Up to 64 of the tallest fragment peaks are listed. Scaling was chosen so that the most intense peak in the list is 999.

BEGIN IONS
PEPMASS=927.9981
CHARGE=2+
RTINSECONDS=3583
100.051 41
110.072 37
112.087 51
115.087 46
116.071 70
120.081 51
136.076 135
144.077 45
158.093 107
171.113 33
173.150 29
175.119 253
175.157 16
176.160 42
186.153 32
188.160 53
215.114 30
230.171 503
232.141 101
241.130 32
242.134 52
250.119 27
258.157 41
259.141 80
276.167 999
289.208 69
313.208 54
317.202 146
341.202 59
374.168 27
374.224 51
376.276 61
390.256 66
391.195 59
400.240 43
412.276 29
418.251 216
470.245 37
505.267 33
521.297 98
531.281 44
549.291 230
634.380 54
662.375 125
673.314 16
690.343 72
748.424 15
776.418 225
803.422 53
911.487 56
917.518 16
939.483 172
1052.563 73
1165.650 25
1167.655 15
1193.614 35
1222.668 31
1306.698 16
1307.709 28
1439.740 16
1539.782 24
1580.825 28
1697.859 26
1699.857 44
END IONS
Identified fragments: 175.119 [y1], 276.167 [y2], 391.195 [y3], 690.343 [y6], 803.422 [y7], 1193.614 [y10], 1306.698 [y11], 317.202 [b1], 418.251 [b2], 549.291 [b3], 662.375 [b4], 776.418 [b5], 939.483 [b6], 1052.563 [b7], 1165.650 [b8], 1222.668 [b9], 158.093 [y1-NH3], 258.157 [y2-H2O], 259.141 [y2-NH3], 374.168 [y3-NH3], 673.314 [y6-NH3], 400.240 [b2-H2O], 531.281 [b3-H2O], 289.208 [a1], 390.256 [a2], 521.297 [a3], 634.380 [a4], 748.424 [a5], 911.487 [a6], 171.113 [internal LG], 112.087 [Imm-R-NH3], 136.076 [Imm-Y], 230.171 [intact tag]
Suggested sequence: (tmt)-STMINYLLGLEDTR (99%)
Chemical formula: C78[13C]4H136N19[15N]O26S | Monoisotopic mass: 1853.9760 Da | Mass error: +3.0 ppm | Explained intensity: 77% | Bonds covered: 12 of 13 | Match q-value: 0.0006 | Source protein: Sarcalumenin (Srl, Q7TQ48) | Position in protein: 106-119 | Protein's organism: Mus musculus | Observed mass: 1853.982 Da | Order taken from the database: L10-E11

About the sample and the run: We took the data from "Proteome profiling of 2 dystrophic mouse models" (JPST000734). Sample source (organism): Mus musculus. Recorded for this sample: strain: C57BL/6 background; material: tibialis anterior muscle; health: mixed: healthy and Duchenne muscular dystrophy models; time: 16 weeks of age; multiplexed genotypes: wild type, mdx, mdx52 (3 mice each); fraction: IEF fraction 44. Digested with trypsin. Acquired on Q Exactive with HCD.